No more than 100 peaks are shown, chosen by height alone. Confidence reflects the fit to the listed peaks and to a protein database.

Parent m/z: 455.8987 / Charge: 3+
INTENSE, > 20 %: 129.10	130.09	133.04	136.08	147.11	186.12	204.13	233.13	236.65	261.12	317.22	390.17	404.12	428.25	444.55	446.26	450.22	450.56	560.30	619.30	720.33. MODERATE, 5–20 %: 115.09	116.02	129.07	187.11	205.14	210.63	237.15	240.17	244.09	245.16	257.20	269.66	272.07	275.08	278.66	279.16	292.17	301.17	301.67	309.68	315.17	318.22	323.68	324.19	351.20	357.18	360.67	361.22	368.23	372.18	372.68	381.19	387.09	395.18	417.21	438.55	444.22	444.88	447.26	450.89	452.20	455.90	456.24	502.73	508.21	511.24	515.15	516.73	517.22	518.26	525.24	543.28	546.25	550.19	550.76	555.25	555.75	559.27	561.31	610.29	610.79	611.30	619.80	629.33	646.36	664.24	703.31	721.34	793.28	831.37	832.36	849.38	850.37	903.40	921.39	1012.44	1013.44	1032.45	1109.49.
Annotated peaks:
204.13 y2
129.10 b2++
317.22 y3
560.30 y5
720.33 y6
136.08 imm. Y
450.22 precursor-NH3+++
233.13 internal-PY-CO
147.11 y1
428.25 y4-H2O
446.26 y4
130.09 y1-NH3
450.56 precursor-NH3+++ iso1
133.04 imm. C(cam)
390.17 internal-PYE
619.30 y10++
186.12 y2-H2O
404.12 internal-EC(cam)N
261.12 internal-PY
555.25 y9++
244.09 internal-NE
240.17 b2-NH3
619.80 y10++ iso1
849.38 y7
610.79 y10-NH3++
703.31 y6-NH3
721.34 y6 iso1
543.28 y5-NH3
555.75 y9++ iso1
516.73 b8-NH3++
561.31 y5 iso1
1012.44 y8
257.20 b2
275.08 internal-C(cam)N
525.24 b8++
315.17 b5-NH3++
610.29 b10++
793.28 internal-PYEC(cam)NE
357.18 internal-NEL
360.67 y6++
629.33 b5-NH3
205.14 y2 iso1
831.37 y7-H2O
318.22 y3 iso1
187.11 y2-NH3
518.26 internal-KPYE
1109.49 y9
456.24 precursor+++ iso1
646.36 b5
1032.45 b8-NH3
447.26 y4 iso1
455.90 precursor+++
323.68 b5++
452.20 b7-NH3++
664.24 internal-PYEC(cam)N
395.18 b6-NH3++
1013.44 y8 iso1
324.19 b5++ iso1
903.40 b7-NH3
450.89 precursor-NH3+++ iso2
Match: KKPYEC(cam)NELGK 99%
Modifications: carbamidomethylation on C6
Precursor mass error: -1.1 ppm
Order not shown by the fragments: none

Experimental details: Conditions of this sample: run type: standard. For these spectra the fragmentation method was HCD. The peptides are synthetic standards.